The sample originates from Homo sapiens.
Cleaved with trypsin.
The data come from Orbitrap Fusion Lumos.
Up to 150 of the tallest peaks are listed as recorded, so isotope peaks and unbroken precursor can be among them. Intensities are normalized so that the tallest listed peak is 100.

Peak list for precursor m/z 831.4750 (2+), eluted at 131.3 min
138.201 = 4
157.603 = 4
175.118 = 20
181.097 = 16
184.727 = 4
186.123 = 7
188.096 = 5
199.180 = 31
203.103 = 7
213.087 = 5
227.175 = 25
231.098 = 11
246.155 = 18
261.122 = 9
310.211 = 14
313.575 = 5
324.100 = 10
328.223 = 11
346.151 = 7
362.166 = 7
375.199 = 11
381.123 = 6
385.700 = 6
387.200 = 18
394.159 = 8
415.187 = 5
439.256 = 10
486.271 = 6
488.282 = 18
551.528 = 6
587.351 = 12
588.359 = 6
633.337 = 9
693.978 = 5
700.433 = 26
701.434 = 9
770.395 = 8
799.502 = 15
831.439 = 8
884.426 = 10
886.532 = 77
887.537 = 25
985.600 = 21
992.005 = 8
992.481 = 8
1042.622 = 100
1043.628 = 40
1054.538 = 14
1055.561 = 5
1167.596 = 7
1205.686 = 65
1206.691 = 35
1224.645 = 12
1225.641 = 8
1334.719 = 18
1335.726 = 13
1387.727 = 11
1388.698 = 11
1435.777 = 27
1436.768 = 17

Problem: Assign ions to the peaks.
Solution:
175.118 → y1
246.155 → y2
375.199 → y3
488.282 → y4
587.351 → y5
700.433 → y6
799.502 → y7
886.532 → y8
985.600 → y9
1042.622 → y10
1205.686 → y11
1334.719 → y12
1435.777 → y13
227.175 → b2
328.223 → b3
310.211 → b3-H2O
439.256 → b4-H2O
199.180 → a2
203.103 → internal TE-CO
213.087 → internal TE-H2O
231.098 → internal TE
394.159 → internal TEY
588.359 → y5 M+1
701.434 → y6 M+1
887.537 → y8 M+1
1043.628 → y10 M+1
1206.691 → y11 M+1
1335.726 → y12 M+1

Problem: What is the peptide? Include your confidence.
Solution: {"LLTEYGVSVLVLEAR": "near certain"}
Further peaks fit a co-eluting peptide: YC[+57.0215]GKPYTYAYGLGLNHFVPDR (3+), giving b2 324.100, b3 381.123, y3 387.200, y5 633.337, y6 770.395, y9 1054.538, y11 1224.645